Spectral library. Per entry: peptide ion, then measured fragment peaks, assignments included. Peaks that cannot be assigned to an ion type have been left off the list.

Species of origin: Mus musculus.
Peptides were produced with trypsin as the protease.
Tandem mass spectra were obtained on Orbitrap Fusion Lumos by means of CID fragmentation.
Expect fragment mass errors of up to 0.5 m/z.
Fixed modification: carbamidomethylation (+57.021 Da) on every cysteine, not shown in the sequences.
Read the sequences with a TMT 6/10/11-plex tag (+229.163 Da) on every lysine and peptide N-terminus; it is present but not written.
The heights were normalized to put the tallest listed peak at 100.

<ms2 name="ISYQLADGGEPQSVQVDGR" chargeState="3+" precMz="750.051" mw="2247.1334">
<mz>417.82 446.20 453.21 484.32 493.32 539.34 567.76 574.27 586.33 632.41 707.72 721.32 760.29 829.07 834.40 905.49 906.51 951.64 985.40 986.40 1020.52 1077.55 1263.55 1264.54</mz>
<y>12 12 11 12 100 15 20 30 24 18 9 11 14 36 16 17 9 24 72 22 16 7 50 24</y>
<ann>"b5(2+)" "y4" "b6(2+)" "y9-H2O(2+)" "y9(2+)" "b8(2+)" "b9(2+)" "y5" "y11(2+)" "b10(2+)" "y14(2+)" "b4" "y7" "b14-H2O(2+)" "b5" "b6" "b6 13C" "b16(2+)" "y9" "y9 13C" "b7" "b8" "b10" "b10 13C"</ann>
</ms2>
Confidence in the match: 99%

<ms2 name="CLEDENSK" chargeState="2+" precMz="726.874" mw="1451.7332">
<mz>362.09 376.20 390.20 463.33 485.08 503.21 577.30 604.53 632.30 688.35 706.44 747.22 821.36 876.45 950.45 1063.50</mz>
<y>10 11 23 21 12 23 31 11 24 13 100 77 15 11 11 19</y>
<ann>"a1" "y1" "b1" "y2" "b2-H2O" "b2" "y3" "a3" "b3" "y4-H2O" "y4" "b4" "y5" "b5" "y6" "y7"</ann>
</ms2>
Confidence in the match: 99%